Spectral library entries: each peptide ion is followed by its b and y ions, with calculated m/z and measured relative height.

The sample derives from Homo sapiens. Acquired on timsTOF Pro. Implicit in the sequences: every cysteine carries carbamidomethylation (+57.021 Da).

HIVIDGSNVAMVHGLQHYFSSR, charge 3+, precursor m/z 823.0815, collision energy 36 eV
(251.150, 999) "b2"|(350.219, 116) "b3"|(463.303, 400) "b4"|(468.251, 347) "b9++"|(503.769, 589) "b10++"
(547.773, 421) "y9++"|(578.330, 231) "b5"|(616.302, 558) "y10++"|(635.351, 389) "b6"|(659.315, 221) "y5"
(715.864, 252) "b14++"|(772.406, 116) "b15++"|(796.374, 105) "y6"|(836.426, 147) "b8"|(836.435, 599) "b16++"
(924.432, 704) "y7"|(935.495, 294) "b9"|(945.457, 358) "y17++"|(986.497, 231) "b18++"|(1059.513, 347) "y19++"
(1060.031, 452) "b19++"|(1094.538, 242) "y9"|(1109.047, 631) "y20++"|(1236.641, 273) "b12"

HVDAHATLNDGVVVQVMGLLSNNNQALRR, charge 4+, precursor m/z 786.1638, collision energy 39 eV
(237.135, 88) "b2"|(280.632, 421) "b5++"|(352.162, 543) "b3"|(366.675, 96) "b7++"|(423.199, 517) "b4"
(480.238, 456) "b9++"|(493.268, 999) "y8++"|(515.341, 272) "y4"|(536.784, 902) "y9++"|(537.752, 570) "b10++"
(560.258, 482) "b5"|(566.263, 798) "b11++"|(593.326, 394) "y10++"|(615.797, 736) "b12++"|(631.295, 219) "b6"
(649.868, 386) "y11++"|(665.331, 605) "b13++"|(678.379, 210) "y12++"|(714.865, 342) "b14++"|(732.342, 219) "b7"
(743.899, 859) "y13++"|(757.443, 263) "y6"|(778.894, 131) "b15++"|(793.433, 307) "y14++"|(828.429, 96) "b16++"
(845.426, 219) "b8"|(857.462, 473) "y15++"|(906.997, 570) "y16++"|(956.531, 342) "y17++"|(1034.576, 219) "y19++"
(1074.496, 333) "b10"|(1131.518, 88) "b11"|(1149.111, 307) "y21++"|(1230.586, 96) "b12"

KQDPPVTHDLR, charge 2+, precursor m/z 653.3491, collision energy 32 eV
(288.203, 481) "y2"|(372.188, 734) "b3"|(540.289, 120) "y4"|(641.337, 999) "y5"|(837.458, 241) "y7"
(934.510, 686) "y8"|(1018.495, 541) "b9"|(1049.537, 289) "y9"|(1131.579, 253) "b10"

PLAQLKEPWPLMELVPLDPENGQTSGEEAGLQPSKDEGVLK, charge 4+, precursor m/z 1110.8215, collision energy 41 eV
(523.324, 505) "b5"|(651.419, 549) "b6"|(702.889, 373) "b12++"|(767.410, 417) "b13++"|(780.461, 373) "b7"
(823.952, 417) "b14++"|(873.487, 285) "b15++"|(875.483, 274) "y8"|(922.013, 110) "b16++"|(1036.068, 241) "b18++"
(1072.527, 758) "y21++"|(1137.048, 999) "y22++"|(1185.575, 384) "y23++"|(1243.088, 406) "y24++"|(1348.156, 274) "y26++"
(1349.201, 472) "b24++"

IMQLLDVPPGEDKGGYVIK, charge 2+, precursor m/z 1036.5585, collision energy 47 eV
(359.265, 282) "y3"|(373.190, 359) "b3"|(486.274, 999) "b4"|(714.385, 269) "b6"|(813.454, 640) "b7"
(1259.663, 295) "y12"

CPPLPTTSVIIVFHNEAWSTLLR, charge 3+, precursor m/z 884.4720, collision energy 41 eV
(258.091, 727) "b2"|(355.143, 999) "b3"|(468.228, 923) "b4"|(502.335, 141) "y4"|(565.280, 510) "b5"
(589.367, 510) "y5"|(613.817, 326) "y10++"|(687.352, 500) "y11++"|(736.886, 684) "y12++"|(767.376, 261) "b7"
(775.446, 478) "y6"|(793.428, 565) "y13++"|(838.945, 380) "b15++"|(846.483, 109) "y7"|(854.408, 630) "b8"
(953.476, 271) "b9"|(993.544, 489) "y17++"|(1044.068, 662) "y18++"|(1066.560, 532) "b10"|(1089.569, 662) "y9"
(1092.594, 586) "y19++"|(1149.136, 554) "y20++"|(1179.644, 423) "b11"|(1197.663, 348) "y21++"|(1226.628, 271) "y10"
(1246.189, 119) "y22++"|(1373.696, 109) "y11"|(1472.765, 250) "y12"|(1585.849, 467) "y13"

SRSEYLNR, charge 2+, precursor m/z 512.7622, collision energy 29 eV
(244.140, 496) "b2"|(289.162, 163) "y2"|(331.172, 595) "b3"|(402.246, 142) "y3"|(460.215, 581) "b4"
(565.309, 347) "y4"|(623.278, 517) "b5"|(694.352, 460) "y5"|(736.362, 163) "b6"|(781.384, 999) "y6"
(850.405, 227) "b7"

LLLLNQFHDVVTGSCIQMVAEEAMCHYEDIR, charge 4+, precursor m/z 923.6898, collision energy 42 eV
(227.175, 236) "b2"|(288.203, 528) "y2"|(340.259, 584) "b3"|(403.230, 999) "y3"|(532.273, 225) "y4"
(547.803, 247) "b9++"|(567.386, 763) "b5"|(597.338, 573) "b10++"|(597.755, 123) "y9++"|(646.872, 696) "b11++"
(695.336, 618) "y5"|(695.445, 337) "b6"|(697.396, 112) "b12++"|(725.906, 539) "b13++"|(811.851, 831) "y13++"
(832.395, 775) "y6"|(877.371, 618) "y14++"|(941.400, 584) "y15++"|(992.425, 303) "y7"|(997.942, 270) "y16++"
(1035.529, 595) "b18++"|(1077.957, 965) "y17++"|(1121.473, 135) "y18++"|(1123.466, 135) "y8"|(1149.984, 415) "y19++"
(1193.668, 112) "b10"|(1194.503, 415) "y9"|(1200.508, 326) "y20++"|(1292.736, 539) "b11"|(1323.546, 404) "y10"
(1393.784, 382) "b12"|(1450.805, 112) "b13"|(1537.837, 123) "b14"

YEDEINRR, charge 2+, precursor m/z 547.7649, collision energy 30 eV
(293.113, 971) "b2"|(408.140, 661) "b3"|(445.263, 563) "y3"|(537.183, 478) "b4"|(558.347, 999) "y4"
(650.267, 310) "b5"|(687.390, 295) "y5"|(764.310, 506) "b6"|(802.417, 520) "y6"|(920.411, 746) "b7"
(931.459, 577) "y7"

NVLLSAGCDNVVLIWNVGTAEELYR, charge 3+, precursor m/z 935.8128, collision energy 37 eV
(327.203, 333) "b3"|(338.182, 108) "y2"|(440.287, 441) "b4"|(441.222, 255) "y7++"|(451.266, 245) "y3"
(527.319, 225) "b5"|(580.309, 568) "y4"|(598.356, 431) "b6"|(655.377, 127) "b7"|(669.328, 999) "y11++"
(709.352, 558) "y5"|(780.389, 323) "y6"|(881.436, 215) "y7"|(881.480, 206) "y15++"|(938.458, 705) "y8"
(938.502, 206) "y16++"|(1037.526, 108) "y9"|(1044.478, 313) "b10"|(1143.546, 98) "b11"|(1151.569, 519) "y10"
(1240.118, 411) "y22++"|(1242.615, 264) "b12"|(1296.660, 245) "y23++"|(1355.699, 225) "b13"

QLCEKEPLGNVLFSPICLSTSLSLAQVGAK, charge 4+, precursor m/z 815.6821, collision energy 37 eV
(242.150, 491) "b2"|(275.171, 178) "y3"|(330.163, 542) "b5++"|(374.240, 212) "y4"|(394.684, 677) "b6++"
(402.181, 356) "b3"|(502.298, 398) "y5"|(528.263, 322) "b9++"|(531.223, 186) "b4"|(573.336, 313) "y6"
(585.285, 635) "b10++"|(634.819, 440) "b11++"|(659.318, 440) "b5"|(686.420, 999) "y7"|(691.361, 330) "b12++"
(764.895, 169) "b13++"|(773.452, 618) "y8"|(808.411, 364) "b14++"|(822.953, 237) "y16++"|(866.469, 212) "y17++"
(886.536, 356) "y9"|(973.568, 102) "y10"|(993.495, 85) "b17++"|(1050.037, 195) "b18++"|(1055.519, 85) "b9"
(1074.615, 186) "y11"|(1093.553, 330) "b19++"|(1161.647, 85) "y12"|(1274.731, 203) "y13"|(1287.651, 102) "b23++"
(1381.714, 85) "b12"|(1528.783, 262) "b13"

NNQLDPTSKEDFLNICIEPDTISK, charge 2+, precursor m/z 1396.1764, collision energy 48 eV
(563.304, 565) "y5"|(585.263, 695) "b5"|(783.363, 717) "b7"|(870.395, 565) "b8"|(1289.641, 934) "y11"
(1402.725, 999) "y12"

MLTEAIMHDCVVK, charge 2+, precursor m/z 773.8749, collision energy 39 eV
(245.132, 222) "b2"|(246.181, 260) "y2"|(345.250, 144) "y3"|(346.180, 279) "b3"|(475.222, 384) "b4"
(505.280, 482) "y4"|(546.259, 653) "b5"|(620.307, 308) "y5"|(659.343, 435) "b6"|(757.366, 742) "y6"
(790.384, 93) "b7"|(888.407, 999) "y7"|(927.443, 155) "b8"|(1001.491, 257) "y8"|(1042.470, 106) "b9"
(1072.528, 257) "y9"|(1201.570, 100) "y10"|(1202.500, 107) "b10"|(1301.569, 38) "b11"|(1302.618, 299) "y11"
(1400.637, 18) "b12"

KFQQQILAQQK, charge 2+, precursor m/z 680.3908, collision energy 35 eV
(275.171, 322) "y2"|(276.171, 302) "b2"|(403.230, 335) "y3"|(404.229, 467) "b3"|(474.267, 500) "y4"
(532.288, 315) "b4"|(587.351, 999) "y5"|(660.346, 263) "b5"|(700.435, 434) "y6"|(773.430, 789) "b6"
(828.494, 283) "y7"|(886.515, 388) "b7"|(956.552, 263) "y8"|(957.552, 756) "b8"|(1084.611, 85) "y9"
(1085.610, 210) "b9"|(1213.669, 66) "b10"|(1231.679, 250) "y10"